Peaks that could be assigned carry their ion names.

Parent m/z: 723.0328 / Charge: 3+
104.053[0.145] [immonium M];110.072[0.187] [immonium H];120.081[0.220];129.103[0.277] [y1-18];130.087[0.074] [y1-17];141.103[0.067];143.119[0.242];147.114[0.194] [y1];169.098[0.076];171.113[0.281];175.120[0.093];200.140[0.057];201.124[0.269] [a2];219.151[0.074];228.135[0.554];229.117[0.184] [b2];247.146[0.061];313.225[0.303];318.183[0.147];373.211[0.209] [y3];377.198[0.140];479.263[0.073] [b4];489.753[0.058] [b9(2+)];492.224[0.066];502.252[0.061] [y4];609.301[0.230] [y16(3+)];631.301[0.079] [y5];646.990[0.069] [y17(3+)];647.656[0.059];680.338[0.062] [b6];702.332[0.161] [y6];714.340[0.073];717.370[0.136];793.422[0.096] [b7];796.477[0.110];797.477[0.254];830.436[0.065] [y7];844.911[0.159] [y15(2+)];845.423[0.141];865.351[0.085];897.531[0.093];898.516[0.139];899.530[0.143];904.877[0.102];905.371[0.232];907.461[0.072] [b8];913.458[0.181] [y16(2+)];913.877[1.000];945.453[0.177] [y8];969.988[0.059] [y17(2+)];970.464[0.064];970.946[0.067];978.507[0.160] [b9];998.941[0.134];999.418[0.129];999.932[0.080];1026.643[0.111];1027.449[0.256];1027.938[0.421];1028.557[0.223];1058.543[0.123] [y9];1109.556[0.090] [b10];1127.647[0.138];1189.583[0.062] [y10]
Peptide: DIIHSNINAMLDKAEEPEK - 99%
PTMs: none
Chemical formula: C92H151N25O33S
Intensity explained: 35%
Bonds covered: 15 of 18
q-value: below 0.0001
Order not shown by the fragments: D1-I2, S5-N6, P17-E18

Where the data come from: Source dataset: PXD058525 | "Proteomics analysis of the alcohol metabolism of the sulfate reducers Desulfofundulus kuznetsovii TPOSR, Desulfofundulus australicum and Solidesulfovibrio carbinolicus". Experimental condition: material: cells; genotype: wild type; treatment: electron donor: methanol; dose: 20 mM; medium: sulfate basal medium with cobalt and vitamin B12; time: mid-exponential phase. enzyme=trypsin. Fragmentation: HCD; instrument: Orbitrap Exploris 480.